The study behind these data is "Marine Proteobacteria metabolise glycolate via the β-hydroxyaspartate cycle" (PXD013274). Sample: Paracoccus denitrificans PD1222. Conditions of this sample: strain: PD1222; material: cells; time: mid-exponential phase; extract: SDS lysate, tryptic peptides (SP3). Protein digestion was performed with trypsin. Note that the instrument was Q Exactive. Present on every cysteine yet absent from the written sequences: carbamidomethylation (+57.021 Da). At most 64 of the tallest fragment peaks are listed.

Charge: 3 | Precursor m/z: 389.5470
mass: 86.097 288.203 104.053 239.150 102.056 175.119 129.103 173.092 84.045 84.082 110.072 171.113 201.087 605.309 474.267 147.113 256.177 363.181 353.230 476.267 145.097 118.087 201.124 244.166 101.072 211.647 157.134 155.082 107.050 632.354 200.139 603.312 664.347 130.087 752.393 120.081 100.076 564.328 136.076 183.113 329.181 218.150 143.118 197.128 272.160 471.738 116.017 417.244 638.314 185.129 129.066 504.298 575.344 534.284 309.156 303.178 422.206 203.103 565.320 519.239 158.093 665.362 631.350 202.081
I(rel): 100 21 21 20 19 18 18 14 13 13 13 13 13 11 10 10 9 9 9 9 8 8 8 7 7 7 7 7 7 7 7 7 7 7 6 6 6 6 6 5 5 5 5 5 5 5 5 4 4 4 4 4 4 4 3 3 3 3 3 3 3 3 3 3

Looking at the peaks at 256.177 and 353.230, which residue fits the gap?
Observed 97.053, residue mass 97.053, matched to proline (P).

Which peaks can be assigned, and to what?
y1 175.119
y2 288.203
y3 417.244
y4 474.267
y5 603.312
y9^2+ 534.284
b2 256.177
b3 353.230
b5 564.328
y1-17 158.093
b2-17 239.150
PPN internal 309.156
E-18 immonium 84.045
L/I immonium 86.097
E immonium 102.056

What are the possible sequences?
VRPPNEGELR (firm)

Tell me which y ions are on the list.
y1, y2, y3, y4, y5 and y9.

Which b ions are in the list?
b2, b3 and b5.